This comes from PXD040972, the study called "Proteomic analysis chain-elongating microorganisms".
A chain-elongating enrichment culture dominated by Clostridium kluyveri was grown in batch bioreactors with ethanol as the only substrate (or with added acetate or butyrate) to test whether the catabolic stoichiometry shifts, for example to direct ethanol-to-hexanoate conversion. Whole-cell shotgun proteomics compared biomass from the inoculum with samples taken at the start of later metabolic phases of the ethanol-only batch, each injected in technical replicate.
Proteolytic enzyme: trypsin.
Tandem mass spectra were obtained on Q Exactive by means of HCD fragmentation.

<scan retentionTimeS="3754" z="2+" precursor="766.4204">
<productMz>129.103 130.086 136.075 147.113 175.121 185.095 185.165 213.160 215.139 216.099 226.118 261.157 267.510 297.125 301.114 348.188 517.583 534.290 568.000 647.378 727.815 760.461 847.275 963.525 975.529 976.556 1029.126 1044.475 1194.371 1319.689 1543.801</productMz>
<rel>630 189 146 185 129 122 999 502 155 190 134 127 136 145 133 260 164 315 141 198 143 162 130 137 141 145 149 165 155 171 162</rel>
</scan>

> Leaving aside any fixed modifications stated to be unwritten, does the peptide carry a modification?
No, there is none to report.

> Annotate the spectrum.
147.113 is y1+, 261.157 is y2+, 348.188 is y3+, 534.290 is y5+, 647.378 is y6+, 760.461 is y7+, 1319.689 is y12+, 213.160 is b2+, 129.103 is y1-H2O+, 130.086 is y1-NH3+, 185.165 is a2+, 215.139 is internal TL, 216.099 is internal NT

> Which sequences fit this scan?
1) VIENTNTLLSVSNK	confident